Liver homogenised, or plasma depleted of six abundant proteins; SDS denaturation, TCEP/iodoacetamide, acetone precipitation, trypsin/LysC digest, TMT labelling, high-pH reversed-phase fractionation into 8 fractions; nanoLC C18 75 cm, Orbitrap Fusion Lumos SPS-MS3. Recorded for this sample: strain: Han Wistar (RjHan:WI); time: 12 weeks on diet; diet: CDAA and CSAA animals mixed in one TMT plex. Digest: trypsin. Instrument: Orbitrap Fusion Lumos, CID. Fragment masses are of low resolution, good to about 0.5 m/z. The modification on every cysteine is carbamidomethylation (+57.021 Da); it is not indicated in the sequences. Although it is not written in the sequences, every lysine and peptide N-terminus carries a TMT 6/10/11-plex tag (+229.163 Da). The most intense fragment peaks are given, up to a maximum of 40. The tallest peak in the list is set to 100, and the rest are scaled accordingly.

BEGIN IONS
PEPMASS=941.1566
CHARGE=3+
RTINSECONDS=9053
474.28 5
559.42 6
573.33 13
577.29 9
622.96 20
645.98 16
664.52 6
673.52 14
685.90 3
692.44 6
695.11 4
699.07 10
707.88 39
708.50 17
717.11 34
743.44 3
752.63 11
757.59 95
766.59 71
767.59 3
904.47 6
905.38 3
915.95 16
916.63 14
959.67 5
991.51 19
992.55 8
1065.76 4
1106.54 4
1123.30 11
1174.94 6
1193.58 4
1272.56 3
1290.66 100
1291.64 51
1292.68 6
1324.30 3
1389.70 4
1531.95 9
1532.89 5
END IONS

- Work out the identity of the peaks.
  - y5, 577.29
- y6 +D, 692.44
- y8 +PD, 904.47
- y9 +S, 991.51
- y10 +D, 1106.54
- y11 +S, 1193.58
- y12 +P, 1290.66
- y12++, 645.98
- y13 +V, 1389.70
- y21++, 1174.94
- b2 +ED, 474.28
- b7++, 573.33
- b8++ +V, 622.96
- b9++ +T, 673.52
- b10++ +S, 717.11
- b11 +V, 1531.95
- b11++, 766.59
- b14++ +PSD, 915.95
- b15++ +S, 959.67
- b17++ +PD, 1065.76
- b18++ +D, 1123.30
- b22++, 1324.30
- y5-H2O, 559.42
- y12-H2O, 1272.56
- b10-H2O++, 707.88
- b11-H2O++, 757.59
- y8 13C, 905.38
- y9 13C, 992.55
- y12 13C, 1291.64
- b11 13C, 1532.89

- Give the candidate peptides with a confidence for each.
  EDKGTGVVTSVPSDSPDDFAALR
Confidence: near certain
Next best: -

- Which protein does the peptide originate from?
  Leucine--tRNA ligase, cytoplasmic (Lars1, Q5PPJ6), residues 384 to 406; number of other genes with the same peptide: 1.

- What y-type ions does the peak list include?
  y5, y6, y8, y9, y10, y11, y12, y13 and y21.

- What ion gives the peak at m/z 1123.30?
  The ion b18++ gives the peak at m/z 1123.30; it corresponds to the first 18 residues (EDKGTGVVTSVPSDSPDD), charge 2+.

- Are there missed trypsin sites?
  1, located after K3.